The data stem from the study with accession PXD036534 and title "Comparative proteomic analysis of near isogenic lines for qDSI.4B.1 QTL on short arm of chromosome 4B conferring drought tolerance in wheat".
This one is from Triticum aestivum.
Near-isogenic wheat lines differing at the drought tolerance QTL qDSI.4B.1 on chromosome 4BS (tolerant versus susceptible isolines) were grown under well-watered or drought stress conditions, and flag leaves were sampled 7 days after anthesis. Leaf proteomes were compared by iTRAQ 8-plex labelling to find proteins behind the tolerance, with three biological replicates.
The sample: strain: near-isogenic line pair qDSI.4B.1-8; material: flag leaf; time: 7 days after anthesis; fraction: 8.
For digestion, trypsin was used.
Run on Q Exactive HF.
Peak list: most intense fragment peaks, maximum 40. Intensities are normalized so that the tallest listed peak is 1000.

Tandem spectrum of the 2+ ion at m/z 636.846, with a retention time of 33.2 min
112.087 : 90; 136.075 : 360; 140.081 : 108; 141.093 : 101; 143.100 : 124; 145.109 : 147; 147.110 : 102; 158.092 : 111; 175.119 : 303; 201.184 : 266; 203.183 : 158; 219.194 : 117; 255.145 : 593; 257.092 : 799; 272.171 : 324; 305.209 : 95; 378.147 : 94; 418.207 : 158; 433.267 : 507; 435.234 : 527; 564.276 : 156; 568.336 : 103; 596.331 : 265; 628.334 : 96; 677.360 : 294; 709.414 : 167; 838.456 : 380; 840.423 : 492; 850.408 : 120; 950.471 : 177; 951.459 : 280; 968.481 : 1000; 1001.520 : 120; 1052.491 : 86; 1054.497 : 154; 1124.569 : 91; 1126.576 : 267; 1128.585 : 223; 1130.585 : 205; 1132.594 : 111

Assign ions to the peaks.
175.119	y1
272.171	y2
435.234	y3
564.276	y4
677.360	y5
840.423	y6
433.267	b1
596.331	b2
709.414	b3
838.456	b4
1001.520	b5
158.092	y1-NH3
255.145	y2-NH3
418.207	y3-NH3
568.336	a2
628.334	p-NH3²⁺
112.087	R-NH3 immonium
136.075	Y immonium

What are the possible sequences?
(+304.21)-QYLEYPR [0.99]

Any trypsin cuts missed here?
The peptide contains none.

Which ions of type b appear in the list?
b1, b2, b3, b4 and b5.